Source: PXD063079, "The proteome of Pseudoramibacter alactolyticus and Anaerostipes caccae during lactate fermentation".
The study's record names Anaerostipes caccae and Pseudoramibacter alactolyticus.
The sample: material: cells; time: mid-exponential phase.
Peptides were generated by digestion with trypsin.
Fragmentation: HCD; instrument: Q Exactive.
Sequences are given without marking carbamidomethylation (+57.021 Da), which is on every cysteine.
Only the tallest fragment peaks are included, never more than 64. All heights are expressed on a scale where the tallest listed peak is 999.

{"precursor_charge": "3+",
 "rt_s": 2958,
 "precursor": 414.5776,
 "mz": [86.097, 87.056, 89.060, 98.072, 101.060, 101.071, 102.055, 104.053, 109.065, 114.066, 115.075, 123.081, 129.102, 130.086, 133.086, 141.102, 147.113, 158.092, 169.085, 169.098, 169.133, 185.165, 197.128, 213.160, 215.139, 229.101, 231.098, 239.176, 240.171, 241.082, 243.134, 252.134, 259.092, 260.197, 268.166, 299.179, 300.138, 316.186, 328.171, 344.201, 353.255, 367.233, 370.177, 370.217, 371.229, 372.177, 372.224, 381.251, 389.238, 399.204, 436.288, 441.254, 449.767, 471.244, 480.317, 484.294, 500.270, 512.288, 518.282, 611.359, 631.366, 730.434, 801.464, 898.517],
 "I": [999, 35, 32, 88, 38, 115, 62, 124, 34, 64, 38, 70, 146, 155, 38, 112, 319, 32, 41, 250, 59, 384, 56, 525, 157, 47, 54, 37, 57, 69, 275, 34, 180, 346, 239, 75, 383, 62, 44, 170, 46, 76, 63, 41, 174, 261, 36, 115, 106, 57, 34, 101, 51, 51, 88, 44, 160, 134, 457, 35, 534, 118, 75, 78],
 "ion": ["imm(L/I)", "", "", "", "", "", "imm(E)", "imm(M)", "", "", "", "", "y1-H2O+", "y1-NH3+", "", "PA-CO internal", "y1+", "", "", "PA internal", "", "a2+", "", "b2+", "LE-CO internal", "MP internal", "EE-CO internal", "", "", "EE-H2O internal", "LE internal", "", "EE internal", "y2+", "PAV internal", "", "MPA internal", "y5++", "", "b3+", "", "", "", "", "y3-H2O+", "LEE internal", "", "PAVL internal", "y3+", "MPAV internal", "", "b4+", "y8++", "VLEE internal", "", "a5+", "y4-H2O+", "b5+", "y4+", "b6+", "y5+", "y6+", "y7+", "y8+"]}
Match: VIMPAVLEEIK (99%)
Monoisotopic mass: 1240.7101 Da
Precursor mass error: +0.7 ppm
Share of listed intensity explained: 85%
Backbone bonds with an ion: 9 of 10
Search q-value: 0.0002
Source protein: Uncharacterized protein (ANACAC_01344, B0MCQ2)
Location: 81-91
Observed mass: 1240.711 Da
Stretches of unproven order: V1-I2